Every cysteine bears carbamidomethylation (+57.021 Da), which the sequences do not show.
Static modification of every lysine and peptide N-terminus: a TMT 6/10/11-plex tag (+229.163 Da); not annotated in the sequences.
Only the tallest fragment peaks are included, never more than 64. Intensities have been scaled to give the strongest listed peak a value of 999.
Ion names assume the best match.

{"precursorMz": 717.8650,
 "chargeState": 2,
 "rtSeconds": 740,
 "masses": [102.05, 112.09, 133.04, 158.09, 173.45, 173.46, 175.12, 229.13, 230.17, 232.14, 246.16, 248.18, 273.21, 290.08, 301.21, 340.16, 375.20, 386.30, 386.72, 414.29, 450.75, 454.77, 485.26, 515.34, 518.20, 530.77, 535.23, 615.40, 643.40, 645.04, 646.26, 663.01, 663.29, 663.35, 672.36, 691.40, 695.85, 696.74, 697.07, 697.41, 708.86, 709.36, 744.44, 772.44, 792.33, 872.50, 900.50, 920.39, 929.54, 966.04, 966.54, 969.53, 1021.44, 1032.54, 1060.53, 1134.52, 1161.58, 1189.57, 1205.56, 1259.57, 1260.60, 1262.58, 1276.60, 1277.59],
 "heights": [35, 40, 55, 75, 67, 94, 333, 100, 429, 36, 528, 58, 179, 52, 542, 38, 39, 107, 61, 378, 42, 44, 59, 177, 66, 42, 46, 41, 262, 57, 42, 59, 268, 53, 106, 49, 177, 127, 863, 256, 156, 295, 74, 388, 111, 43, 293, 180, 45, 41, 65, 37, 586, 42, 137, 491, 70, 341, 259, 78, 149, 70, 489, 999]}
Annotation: 1021.44 is y8 | 301.21 is b1 | 246.16 is y2 | 1134.52 is y9 | 230.17 is whole tag | 772.44 is b5 | 414.29 is b2 | 1189.57 is b8 | 175.12 is y1 | 709.36 is precursor-NH3^2 | 900.50 is b6 | 663.29 is y5 | 643.40 is b4 | 920.39 is y7 | 273.21 is a1 | 515.34 is b3 | 708.86 is precursor-H2O^2 | 1060.53 is b7 | 792.33 is y6 | 386.30 is a2 | 229.13 is y2-NH3 | 158.09 is y1-NH3 | 744.44 is a5 | 1161.58 is a8 | 518.20 is y4-NH3 | 133.04 is imm C(cam) | 290.08 is int(CE) | 535.23 is y4 | 872.50 is a6 | 646.26 is y5-NH3 | 615.40 is a4 | 112.09 is imm R-NH3 | 375.20 is y3 | 102.05 is imm E
Top hit: AITQEQCEAR [firm, 99%]
Elemental formula: C55[13C]4H100N17[15N]O21S | Monoisotopic mass: 1433.7136 Da | Share of listed intensity explained: 60% | Bond coverage: 9 of 9 | From protein: Lysosomal alpha-glucosidase (GAA, P10253) | Residues: 97-106 | Species: Homo sapiens

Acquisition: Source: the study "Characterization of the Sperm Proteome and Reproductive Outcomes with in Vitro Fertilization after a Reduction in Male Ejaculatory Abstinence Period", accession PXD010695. Organism(s): Homo sapiens. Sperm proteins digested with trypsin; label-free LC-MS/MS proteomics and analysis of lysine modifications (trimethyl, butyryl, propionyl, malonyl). Sample conditions: material: sperm from semen; clinical group: normal. Digestion was done with trypsin. The instrument in this experiment was Orbitrap Fusion; ions were fragmented by HCD.